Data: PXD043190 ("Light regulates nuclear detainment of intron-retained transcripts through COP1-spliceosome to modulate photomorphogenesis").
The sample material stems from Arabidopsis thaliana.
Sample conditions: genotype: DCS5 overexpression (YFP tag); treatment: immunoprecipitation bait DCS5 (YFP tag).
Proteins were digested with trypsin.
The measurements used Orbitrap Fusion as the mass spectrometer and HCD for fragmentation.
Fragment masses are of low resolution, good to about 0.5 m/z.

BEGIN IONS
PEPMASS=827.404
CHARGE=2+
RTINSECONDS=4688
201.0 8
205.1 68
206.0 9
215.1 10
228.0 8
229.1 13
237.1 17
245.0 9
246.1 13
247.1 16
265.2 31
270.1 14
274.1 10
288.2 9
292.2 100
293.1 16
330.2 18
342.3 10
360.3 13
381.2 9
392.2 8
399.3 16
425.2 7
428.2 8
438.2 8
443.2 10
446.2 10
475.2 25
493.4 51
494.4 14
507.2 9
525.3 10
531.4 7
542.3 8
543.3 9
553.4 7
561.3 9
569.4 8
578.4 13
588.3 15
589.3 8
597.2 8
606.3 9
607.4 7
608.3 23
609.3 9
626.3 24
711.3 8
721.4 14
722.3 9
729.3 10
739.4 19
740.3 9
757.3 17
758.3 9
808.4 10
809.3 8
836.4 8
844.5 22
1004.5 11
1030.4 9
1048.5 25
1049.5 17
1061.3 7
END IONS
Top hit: YTIDLPATEGSTLSW
Assignment confidence: very high, 99%
Formula: C75H112N16O26; Calculated mass: 1652.7934 Da; Bonds covered: 6 of 14; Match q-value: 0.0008; Measured neutral mass: 1652.793 Da
Fragment assignments:
- 205.1: y1
- 292.2: y2
- 1048.5: y10
- 265.2: b2
- 493.4: b4
- 606.3: b5
- 1004.5: b9
- 274.1: y2-H2O
- 247.1: b2-H2O
- 360.3: b3-H2O
- 475.2: b4-H2O
- 588.3: b5-H2O
- 237.1: a2
- 578.4: a5
- 494.4: b4 13C
- 1049.5: y10 13C